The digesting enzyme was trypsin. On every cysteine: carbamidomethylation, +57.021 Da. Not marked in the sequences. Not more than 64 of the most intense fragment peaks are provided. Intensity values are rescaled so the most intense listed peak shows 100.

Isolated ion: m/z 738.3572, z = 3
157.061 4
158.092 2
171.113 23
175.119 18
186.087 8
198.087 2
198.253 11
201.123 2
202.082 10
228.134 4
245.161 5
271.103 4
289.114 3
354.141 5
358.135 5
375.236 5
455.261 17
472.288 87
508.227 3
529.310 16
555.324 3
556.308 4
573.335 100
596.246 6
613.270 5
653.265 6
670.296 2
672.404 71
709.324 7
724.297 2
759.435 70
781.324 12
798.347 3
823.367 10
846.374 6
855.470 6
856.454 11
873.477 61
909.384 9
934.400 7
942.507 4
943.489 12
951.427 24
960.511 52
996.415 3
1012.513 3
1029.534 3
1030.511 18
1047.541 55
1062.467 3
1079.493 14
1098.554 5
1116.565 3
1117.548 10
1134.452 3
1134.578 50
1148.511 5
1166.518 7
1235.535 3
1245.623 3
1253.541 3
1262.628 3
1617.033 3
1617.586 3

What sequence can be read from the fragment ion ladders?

The precursor m/z of 738.3572 at charge 3+ translates to a neutral mass of 2212.050 Da.

y series, C-terminal residue first, counted from water plus a proton (19.018):
y1 175.119: +156.101 = R
y3 375.236: +200.117 = a gap that could be L/I + S, or T + V
y4 472.288: +97.052 = P
y5 573.335: +101.047 = T
y6 672.404: +99.069 = V
y7 759.435: +87.031 = S
y8 873.477: +114.042 = N
y9 960.511: +87.034 = S
y10 1047.541: +87.030 = S
y11 1134.578: +87.037 = S
y12 1262.628: +128.050 = Q
MH+ exceeds the last y ion by 950.43, corresponding to residues not identified by this step

b series read N-terminus first; origin at a proton (1.007):
b2 171.113: +170.106 = a gap that could be A + V, or G + L/I
b3 228.134: +57.021 = G
b(n) 709.324: +481.190 = residues not identified by this step
b(n) 823.367: +114.043 = N
b(n) 951.427: +128.060 = Q
b(n) 1079.493: +128.066 = Q
b(n) 1166.518: +87.025 = S
b(n) 1253.541: +87.023 = S

Combined: [gap 170.106]G[gap 481.190]NQQSSSNSVTP[gap 200.117]R. These steps give only the mass of each gap.

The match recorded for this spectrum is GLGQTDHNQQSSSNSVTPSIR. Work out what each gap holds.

- GL: calculated 170.106, observed 170.106
- QTDH: calculated 481.192, observed 481.190
- SI: calculated 200.116, observed 200.117
The whole peptide comes to 2212.047 Da, against 2212.050 measured.

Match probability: 99%
What each peak is:
  158.092 y1-NH3
  171.113 b2
  175.119 y1
  186.087 int. GQ
  201.123 int. VT
  202.082 int. SN
  228.134 b3
  271.103 int. SSN-H2O
  289.114 int. SSN
  354.141 int. TDH
  375.236 y3
  455.261 y4-NH3
  472.288 y4
  508.227 int. HNQQ
  555.324 y5-H2O
  556.308 y5-NH3
  573.335 y5
  672.404 y6
  709.324 b7
  759.435 y7
  823.367 b8
  855.470 y8-H2O
  856.454 y8-NH3
  873.477 y8
  934.400 b9-NH3
  942.507 y9-H2O
  943.489 y9-NH3
  951.427 b9
  960.511 y9
  1029.534 y10-H2O
  1030.511 y10-NH3
  1047.541 y10
  1062.467 b10-NH3
  1079.493 b10
  1116.565 y11-H2O
  1117.548 y11-NH3
  1134.578 y11
  1148.511 b11-H2O
  1166.518 b11
  1235.535 b12-H2O
  1253.541 b12
  1262.628 y12